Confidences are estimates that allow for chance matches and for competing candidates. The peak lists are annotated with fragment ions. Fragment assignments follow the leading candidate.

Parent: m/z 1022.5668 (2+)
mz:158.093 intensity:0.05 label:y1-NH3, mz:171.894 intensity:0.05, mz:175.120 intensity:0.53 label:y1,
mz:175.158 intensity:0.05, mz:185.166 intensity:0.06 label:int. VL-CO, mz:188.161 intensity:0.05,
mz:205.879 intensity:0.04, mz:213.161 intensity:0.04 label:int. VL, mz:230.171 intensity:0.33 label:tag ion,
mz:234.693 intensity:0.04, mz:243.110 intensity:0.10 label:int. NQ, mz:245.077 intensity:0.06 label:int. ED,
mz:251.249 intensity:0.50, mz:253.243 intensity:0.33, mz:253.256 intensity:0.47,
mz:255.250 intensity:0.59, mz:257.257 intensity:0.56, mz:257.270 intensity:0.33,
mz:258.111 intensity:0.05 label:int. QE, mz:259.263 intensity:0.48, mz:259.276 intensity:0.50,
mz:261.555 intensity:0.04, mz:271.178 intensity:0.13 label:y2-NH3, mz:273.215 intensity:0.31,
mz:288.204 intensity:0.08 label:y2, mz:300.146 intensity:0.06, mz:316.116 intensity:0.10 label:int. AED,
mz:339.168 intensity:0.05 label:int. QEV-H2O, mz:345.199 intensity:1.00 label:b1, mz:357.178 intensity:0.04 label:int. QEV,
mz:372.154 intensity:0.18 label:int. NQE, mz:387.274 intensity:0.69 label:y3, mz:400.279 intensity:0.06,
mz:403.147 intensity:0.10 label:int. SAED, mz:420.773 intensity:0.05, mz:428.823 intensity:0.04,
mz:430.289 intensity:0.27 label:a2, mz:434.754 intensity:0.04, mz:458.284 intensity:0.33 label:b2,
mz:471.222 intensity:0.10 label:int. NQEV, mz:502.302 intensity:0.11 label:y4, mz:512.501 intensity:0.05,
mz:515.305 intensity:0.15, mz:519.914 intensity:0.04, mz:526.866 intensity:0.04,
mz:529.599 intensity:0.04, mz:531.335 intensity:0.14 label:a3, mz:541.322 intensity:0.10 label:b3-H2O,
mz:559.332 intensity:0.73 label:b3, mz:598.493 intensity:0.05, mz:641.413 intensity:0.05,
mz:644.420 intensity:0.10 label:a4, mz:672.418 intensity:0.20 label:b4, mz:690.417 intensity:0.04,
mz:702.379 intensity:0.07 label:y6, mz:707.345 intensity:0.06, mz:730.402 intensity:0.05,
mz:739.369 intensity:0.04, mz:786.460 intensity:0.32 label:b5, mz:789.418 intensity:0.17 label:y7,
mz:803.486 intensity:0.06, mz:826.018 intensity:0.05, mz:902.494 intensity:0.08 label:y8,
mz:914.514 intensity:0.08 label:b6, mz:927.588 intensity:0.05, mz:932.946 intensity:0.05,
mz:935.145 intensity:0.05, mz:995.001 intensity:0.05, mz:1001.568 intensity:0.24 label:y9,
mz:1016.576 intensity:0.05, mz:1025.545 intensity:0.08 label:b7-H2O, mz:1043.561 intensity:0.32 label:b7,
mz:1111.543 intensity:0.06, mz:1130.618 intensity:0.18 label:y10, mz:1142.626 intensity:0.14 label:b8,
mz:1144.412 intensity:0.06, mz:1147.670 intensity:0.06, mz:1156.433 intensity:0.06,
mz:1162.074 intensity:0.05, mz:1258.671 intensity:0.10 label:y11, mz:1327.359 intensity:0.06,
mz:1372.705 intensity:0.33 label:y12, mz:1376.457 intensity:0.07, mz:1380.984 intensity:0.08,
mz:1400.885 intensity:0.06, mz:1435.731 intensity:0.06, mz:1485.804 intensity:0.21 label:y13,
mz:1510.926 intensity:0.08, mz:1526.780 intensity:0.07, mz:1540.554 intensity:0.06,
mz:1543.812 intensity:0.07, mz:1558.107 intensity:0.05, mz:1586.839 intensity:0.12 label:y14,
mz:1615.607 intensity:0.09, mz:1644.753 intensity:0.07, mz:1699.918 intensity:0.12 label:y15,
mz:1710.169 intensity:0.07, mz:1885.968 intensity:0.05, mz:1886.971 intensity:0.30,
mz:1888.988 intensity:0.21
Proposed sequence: [TMT6plex]-DLTINQEVLSAEDVIR
Reliability: high, 90%
Formula: C85[13C]4H151N22[15N]O31
Calculated monoisotopic mass: 2043.1051 Da
Share of listed intensity explained: 53%
Bond coverage: 14 of 15
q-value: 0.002
Source protein: Uncharacterized protein (MGAL_10B058600, A0A8B6F3H4)
Observed mass: 2043.119 Da

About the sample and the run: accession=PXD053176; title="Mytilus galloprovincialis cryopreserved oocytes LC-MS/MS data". The sample under study is from Mytilus galloprovincialis. Sample conditions: material: oocytes; multiplexed conditions: seawater control, DMSO 1.5 M, ethylene glycol 1.5 M, each cryoprotectant with flash freezing or monitored slow freezing; fraction: 3. Protease for the digest: trypsin. Source instrument: LTQ Orbitrap Elite.